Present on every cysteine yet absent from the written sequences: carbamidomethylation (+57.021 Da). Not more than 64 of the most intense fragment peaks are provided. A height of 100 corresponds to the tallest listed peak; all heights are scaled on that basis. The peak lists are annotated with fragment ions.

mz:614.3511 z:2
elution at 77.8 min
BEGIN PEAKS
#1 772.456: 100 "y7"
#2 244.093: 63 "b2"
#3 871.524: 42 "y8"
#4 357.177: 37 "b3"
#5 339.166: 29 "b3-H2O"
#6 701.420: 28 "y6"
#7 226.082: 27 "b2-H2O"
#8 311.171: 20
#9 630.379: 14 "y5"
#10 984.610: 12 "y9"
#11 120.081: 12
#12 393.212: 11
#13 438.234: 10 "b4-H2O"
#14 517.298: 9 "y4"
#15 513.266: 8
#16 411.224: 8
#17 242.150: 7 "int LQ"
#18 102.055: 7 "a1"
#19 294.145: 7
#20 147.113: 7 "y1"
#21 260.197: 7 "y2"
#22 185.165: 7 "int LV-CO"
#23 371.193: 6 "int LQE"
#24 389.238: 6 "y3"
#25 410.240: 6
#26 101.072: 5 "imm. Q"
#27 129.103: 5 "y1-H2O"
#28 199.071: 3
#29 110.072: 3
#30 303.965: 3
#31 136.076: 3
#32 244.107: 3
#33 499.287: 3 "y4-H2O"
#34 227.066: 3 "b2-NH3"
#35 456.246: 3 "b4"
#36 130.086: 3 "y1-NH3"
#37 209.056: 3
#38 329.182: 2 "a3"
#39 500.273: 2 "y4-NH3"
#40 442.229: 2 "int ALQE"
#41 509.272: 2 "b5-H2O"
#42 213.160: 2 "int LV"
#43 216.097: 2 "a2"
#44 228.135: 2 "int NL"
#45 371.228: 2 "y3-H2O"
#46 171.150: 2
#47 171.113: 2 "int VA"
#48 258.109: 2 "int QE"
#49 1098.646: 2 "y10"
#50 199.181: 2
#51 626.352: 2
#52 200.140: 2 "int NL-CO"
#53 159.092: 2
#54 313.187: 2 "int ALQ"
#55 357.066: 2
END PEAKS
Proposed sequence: ENLVAALQELK
Confidence: 0.99
Runners-up: nothing close
Theoretical neutral mass: 1226.6871 Da; Share of listed intensity explained: 83%; Backbone bonds with an ion: 10 of 10; Source protein: Transcription elongation factor A N-terminal and central domain-containing protein 2 (Tceanc2, Q8R2M0); Organism: Mus musculus; Neutral mass: 1226.688 Da; Order not fixed by the main ion series: none

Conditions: Organism of origin: Mus musculus. The sample: strain: mHippoE-2; material: hippocampal cell line lysate; extract: RNA pulldown, streptavidin-agarose, biotin elution. Digest: trypsin. Measured on Q Exactive HF.